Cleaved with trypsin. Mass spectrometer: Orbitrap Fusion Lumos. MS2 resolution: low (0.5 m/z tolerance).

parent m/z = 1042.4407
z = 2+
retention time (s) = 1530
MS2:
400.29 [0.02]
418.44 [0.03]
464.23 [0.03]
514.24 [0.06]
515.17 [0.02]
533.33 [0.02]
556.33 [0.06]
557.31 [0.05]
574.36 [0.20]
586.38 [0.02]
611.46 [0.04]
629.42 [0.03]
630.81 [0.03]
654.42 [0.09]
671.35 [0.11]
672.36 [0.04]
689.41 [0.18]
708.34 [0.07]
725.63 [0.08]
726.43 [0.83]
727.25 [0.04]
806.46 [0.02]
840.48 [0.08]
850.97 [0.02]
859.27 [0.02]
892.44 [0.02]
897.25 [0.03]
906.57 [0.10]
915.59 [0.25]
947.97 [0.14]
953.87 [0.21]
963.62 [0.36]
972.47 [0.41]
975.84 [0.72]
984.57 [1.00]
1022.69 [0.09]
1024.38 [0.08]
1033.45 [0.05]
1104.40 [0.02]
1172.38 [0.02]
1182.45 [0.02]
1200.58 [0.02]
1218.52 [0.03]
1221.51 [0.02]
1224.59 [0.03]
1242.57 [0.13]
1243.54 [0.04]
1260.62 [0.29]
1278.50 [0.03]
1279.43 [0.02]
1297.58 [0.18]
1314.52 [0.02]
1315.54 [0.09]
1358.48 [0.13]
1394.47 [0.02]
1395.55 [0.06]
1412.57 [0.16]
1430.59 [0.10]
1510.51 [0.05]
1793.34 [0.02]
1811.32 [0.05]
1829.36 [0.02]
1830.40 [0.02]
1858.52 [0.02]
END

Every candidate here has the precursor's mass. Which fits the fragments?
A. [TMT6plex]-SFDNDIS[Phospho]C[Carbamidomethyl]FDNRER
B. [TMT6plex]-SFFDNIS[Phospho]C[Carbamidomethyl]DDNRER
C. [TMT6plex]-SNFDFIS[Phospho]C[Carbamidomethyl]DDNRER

B. Compare the matched b and y ions: 5 for A, 10 for B and 6 for C.

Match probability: 99%
Assignments: [(574.36, "y4"), (689.41, "y5"), (1358.48, "y10"), (464.23, "b2"), (611.46, "b3"), (726.43, "b4"), (840.48, "b5"), (1395.55, "b9"), (1510.51, "b10"), (556.33, "y4-H2O"), (671.35, "y5-H2O"), (1033.45, "y8-H3PO4"), (1260.62, "y10-H3PO4"), (630.81, "y10-H3PO4²⁺"), (708.34, "b4-H2O"), (1022.69, "b7-H3PO4"), (1297.58, "b9-H3PO4"), (1412.57, "b10-H3PO4"), (906.57, "b13-H3PO4²⁺"), (727.25, "b4 isotope")]